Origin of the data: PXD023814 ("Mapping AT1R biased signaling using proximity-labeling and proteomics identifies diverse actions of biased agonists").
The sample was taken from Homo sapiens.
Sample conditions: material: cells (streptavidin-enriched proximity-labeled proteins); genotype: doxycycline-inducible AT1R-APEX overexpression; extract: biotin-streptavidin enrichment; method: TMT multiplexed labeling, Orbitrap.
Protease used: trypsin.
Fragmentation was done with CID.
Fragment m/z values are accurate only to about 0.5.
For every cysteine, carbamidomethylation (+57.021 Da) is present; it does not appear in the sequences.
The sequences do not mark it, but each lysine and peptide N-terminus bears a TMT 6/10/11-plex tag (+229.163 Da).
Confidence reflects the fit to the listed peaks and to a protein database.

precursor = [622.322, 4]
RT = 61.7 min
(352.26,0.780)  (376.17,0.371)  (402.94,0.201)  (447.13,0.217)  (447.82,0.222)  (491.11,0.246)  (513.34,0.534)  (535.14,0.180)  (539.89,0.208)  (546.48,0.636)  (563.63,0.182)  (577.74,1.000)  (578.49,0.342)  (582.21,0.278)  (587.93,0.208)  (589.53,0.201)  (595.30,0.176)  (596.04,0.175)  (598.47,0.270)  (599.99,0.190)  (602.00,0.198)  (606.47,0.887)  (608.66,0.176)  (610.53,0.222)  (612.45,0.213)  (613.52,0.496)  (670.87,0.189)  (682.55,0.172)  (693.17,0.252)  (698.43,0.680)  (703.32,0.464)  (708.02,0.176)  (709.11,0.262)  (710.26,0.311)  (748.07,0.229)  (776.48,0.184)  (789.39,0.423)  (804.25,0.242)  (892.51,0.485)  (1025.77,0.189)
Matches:
1. CVAFLDGVAEYEVTPDDK (prob. 99%)
Cleavages seen: 10 of 17 | Source protein: G protein-coupled receptor kinase 6 (GRK6, P43250) | Protein positions: 80-97 | Organism: Homo sapiens | Precursor neutral mass: 2485.259 Da
Peak identities: 606.47 (y3) | 352.26 (y4^2+) | 698.43 (y10^2+) | 892.51 (b14^2+) | 703.32 (y4) | 376.17 (y1) | 582.21 (b9^2+) | 598.47 (y8^2+) | 491.11 (y2) | 804.25 (y5) | 748.07 (y11^2+) | 776.48 (y12^2+)